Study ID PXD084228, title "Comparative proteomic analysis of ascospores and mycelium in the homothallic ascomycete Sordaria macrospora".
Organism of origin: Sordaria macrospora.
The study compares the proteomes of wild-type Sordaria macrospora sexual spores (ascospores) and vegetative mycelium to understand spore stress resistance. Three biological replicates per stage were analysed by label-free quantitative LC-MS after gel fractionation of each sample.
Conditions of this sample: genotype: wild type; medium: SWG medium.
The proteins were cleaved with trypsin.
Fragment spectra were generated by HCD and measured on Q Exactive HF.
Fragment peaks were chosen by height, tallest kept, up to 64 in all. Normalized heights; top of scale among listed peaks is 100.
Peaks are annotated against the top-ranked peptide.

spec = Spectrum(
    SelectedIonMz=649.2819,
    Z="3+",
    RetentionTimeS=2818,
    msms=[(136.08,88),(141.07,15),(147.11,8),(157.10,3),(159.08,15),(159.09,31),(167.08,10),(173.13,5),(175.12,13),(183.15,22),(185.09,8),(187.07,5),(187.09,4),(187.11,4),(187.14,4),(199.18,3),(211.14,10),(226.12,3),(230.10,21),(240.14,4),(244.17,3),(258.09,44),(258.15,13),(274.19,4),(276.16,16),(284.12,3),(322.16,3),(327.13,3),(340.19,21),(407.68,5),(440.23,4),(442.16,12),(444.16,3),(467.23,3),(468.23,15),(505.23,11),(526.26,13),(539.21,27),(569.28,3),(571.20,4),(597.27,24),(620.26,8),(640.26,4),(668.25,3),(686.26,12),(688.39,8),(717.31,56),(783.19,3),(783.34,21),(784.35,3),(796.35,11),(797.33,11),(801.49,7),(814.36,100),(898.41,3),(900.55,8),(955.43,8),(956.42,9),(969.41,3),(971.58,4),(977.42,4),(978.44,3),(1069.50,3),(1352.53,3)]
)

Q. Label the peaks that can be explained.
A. 147.11: y1 +K, 276.16: y2 +E, 505.23: y4 +ND, 620.26: y5 +D, 717.31: y6 +P, 814.36: y7 +P, 407.68: y7++, 977.42: y8 +Y, 187.07: b2 +GE, 284.12: b3 +P, 444.16: b4 +C(cam), 783.34: b7 +PIE, 969.41: b8 +W, 258.15: y2-H2O, 187.09: y3-H2O++, 796.35: y7-H2O, 797.33: y7-NH3, 159.08: a2, 183.15: internal PI-CO, 211.14: internal PI, 230.10: internal PC(cam)-CO, 258.09: internal PC(cam), 327.13: internal PDN, 340.19: internal PIE, 442.16: internal PDND, 468.23: internal PC(cam)PI, 526.26: internal PIEW, 539.21: internal PPDND, 571.20: internal PDNDE, 597.27: internal PC(cam)PIE, 668.25: internal PPDNDE, 136.08: immonium Y, 159.09: immonium W

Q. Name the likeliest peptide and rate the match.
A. GEPC(cam)PIEWYPPDNDEK
Conf.: 99%

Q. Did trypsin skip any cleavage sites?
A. None present.